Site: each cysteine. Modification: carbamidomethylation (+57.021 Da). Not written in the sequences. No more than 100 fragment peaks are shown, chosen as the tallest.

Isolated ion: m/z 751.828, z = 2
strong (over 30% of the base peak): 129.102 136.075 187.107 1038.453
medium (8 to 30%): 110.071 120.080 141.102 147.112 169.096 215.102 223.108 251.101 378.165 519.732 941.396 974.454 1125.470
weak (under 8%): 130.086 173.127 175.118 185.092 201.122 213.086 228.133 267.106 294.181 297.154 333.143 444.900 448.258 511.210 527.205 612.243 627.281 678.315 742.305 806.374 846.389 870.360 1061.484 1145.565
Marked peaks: 147.11 = y1 +K | 294.18 = y2 +F | 627.28 = y5 +DAM[Oxidation] | 742.31 = y6 +D | 870.36 = y7 +Q | 941.40 = y8 +A | 1038.45 = y9 +P | 519.73 = y9^2+ | 1125.47 = y10 +S | 215.10 = b2 +DV | 378.17 = b3 +Y | 129.10 = y1-H2O | 130.09 = y1-NH3 | 974.45 = y9-CH4SO | 511.21 = y9-NH3^2+ | 1061.48 = y10-CH4SO | 187.11 = a2 | 141.10 = internal-PA-CO | 169.10 = internal-PA | 185.09 = internal-SP | 223.11 = internal-YS-CO | 251.10 = internal-YS | 297.15 = internal-PAQ | 527.21 = internal-PAQDD | 120.08 = imm. F | 136.08 = imm. Y
Top candidate: DVYSPAQDDAM[Oxidation]FK
Confidence: 0.99
Other candidates: nothing close
Calculated mass: 1501.6395 Da; Share of listed intensity explained: 83%; Backbone bonds with an ion: 9 of 12; Source protein: CPD (MEDL_19224, A0A8S3RAL8); Residues: 87-99; Organism: Mytilus edulis; Observed mass: 1501.641 Da; Order not fixed by the main ion series: D1-V2, D9-M11

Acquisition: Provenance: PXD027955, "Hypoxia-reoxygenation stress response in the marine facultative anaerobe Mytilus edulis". The sample originates from Mytilus edulis. Conditions of this sample: material: digestive gland mitochondria; extract: phosphoprotein enrichment; treatment: normoxic control. Cleavage enzyme: trypsin. The data come from Q Exactive.